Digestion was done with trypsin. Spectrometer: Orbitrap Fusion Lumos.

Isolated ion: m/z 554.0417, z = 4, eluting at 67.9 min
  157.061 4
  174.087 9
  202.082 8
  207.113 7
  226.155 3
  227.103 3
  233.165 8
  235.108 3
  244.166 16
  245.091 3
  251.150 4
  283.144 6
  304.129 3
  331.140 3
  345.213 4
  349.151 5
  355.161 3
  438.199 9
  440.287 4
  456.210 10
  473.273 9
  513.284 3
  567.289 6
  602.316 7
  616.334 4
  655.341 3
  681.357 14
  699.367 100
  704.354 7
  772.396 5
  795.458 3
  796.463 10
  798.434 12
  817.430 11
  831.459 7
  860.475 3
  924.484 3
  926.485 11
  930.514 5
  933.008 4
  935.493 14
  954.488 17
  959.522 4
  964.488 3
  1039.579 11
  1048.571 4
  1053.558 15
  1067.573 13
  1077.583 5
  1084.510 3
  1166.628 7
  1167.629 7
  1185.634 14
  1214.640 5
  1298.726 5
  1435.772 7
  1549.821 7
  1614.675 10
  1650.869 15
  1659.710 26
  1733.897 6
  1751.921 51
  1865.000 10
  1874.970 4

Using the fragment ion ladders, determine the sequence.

The 4+ precursor ion, m/z 554.0417, has neutral mass 2212.138 Da.

The y ladder begins at 19.018 (water plus a proton) and is read from the C-terminus:
y2 244.166: +225.148 = a mass that would fit K + P
y3 345.213: +101.047 = T
y? 473.273: +128.060 = a mass that would fit Q, or A + G
y? 602.316: +129.043 = E
y? 699.367: +97.051 = P
y? 798.434: +99.067 = V
y? 935.493: +137.059 = H
y? 1048.571: +113.078 = L/I
y? 1185.634: +137.063 = H
y? 1298.726: +113.092 = L/I
y? 1435.772: +137.046 = H
y? 1549.821: +114.049 = N
y? 1650.869: +101.048 = T
y? 1751.921: +101.052 = T
y? 1865.000: +113.079 = L/I
From the final y ion to the whole peptide (MH+): 348.14 = an unread stretch

b series, N-terminal end first, starting from the mass of a proton (1.007):
b2 202.082: +201.075 = a mass that would fit N + S
b3 349.151: +147.069 = F

Together the steps give <201.075>FLTTNHLHLHVPE<128.060>T<225.148>, with each open stretch written as its mass. L is written for L/I.

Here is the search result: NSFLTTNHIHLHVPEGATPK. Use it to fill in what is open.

NS accounts for the 201.075 gap (calc. 201.075).
GA accounts for the 128.060 gap (calc. 128.059).
PK accounts for the 225.148 gap (calc. 225.148).
The peptide's calculated mass is 2212.139 Da.

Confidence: 99%
Fragment ions: [(244.166, "y2"), (345.213, "y3"), (473.273, "y5"), (602.316, "y6"), (699.367, "y7"), (798.434, "y8"), (935.493, "y9"), (1048.571, "y10"), (1185.634, "y11"), (1298.726, "y12"), (1435.772, "y13"), (1549.821, "y14"), (1650.869, "y15"), (1751.921, "y16"), (1865.000, "y17"), (933.008, "y17++"), (202.082, "b2"), (349.151, "b3"), (226.155, "y2-H2O"), (681.357, "y7-H2O"), (1167.629, "y11-H2O"), (817.430, "y15-NH3++"), (1733.897, "y16-H2O"), (924.484, "y17-NH3++"), (331.140, "b3-H2O"), (174.087, "a2"), (207.113, "int. SF-CO"), (227.103, "int. PE"), (235.108, "int. SF"), (251.150, "int. HI"), (355.161, "int. PEGA"), (456.210, "int. PEGAT")]